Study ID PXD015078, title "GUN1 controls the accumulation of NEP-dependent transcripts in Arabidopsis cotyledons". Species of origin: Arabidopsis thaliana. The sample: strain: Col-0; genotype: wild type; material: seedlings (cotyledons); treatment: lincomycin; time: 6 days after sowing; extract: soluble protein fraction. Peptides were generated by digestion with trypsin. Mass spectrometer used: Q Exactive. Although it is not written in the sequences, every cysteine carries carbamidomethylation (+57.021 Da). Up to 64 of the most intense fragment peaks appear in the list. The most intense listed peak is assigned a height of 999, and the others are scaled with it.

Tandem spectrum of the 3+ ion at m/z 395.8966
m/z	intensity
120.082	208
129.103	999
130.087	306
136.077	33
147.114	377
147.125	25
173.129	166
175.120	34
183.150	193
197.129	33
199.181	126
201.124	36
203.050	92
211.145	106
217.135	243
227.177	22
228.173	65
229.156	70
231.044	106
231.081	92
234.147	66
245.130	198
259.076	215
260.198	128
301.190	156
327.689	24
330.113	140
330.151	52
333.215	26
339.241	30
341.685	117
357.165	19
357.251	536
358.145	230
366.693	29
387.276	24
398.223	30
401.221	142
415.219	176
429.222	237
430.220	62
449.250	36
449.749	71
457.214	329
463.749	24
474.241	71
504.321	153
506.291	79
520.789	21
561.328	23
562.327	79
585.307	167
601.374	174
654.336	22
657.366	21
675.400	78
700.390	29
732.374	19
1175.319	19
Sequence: M(ox)E(-h2o)VVKPFPLK
Est. probability: 0.90
PTMs: oxidation on M1 and dehydration on E2 | Theoretical neutral mass: 1184.6628 Da | Precursor mass error: +4.4 ppm | Share of listed intensity explained: 75% | Bond coverage: 8 of 9 | Neutral mass: 1184.668 Da | Residues the ladder does not order: M1-E2
Peaks accounted for: 129.10 (y1-H2O), 357.25 (y3), 147.11 (y1), 457.21 (b4), 130.09 (y1-NH3), 217.14 (int PF-CO), 429.22 (a4), 358.15 (b3), 259.08 (b2), 120.08 (F immonium), 245.13 (int PF), 183.15 (int PL-CO), 415.22 (b7^2+), 601.37 (y5), 585.31 (b5), 301.19 (y5^2+), 504.32 (y4), 260.20 (y2), 341.69 (b6^2+), 211.15 (int PL), 231.08 (a2), 228.17 (int VK), 330.15 (a3), 339.24 (y3-H2O), 463.75 (b8^2+)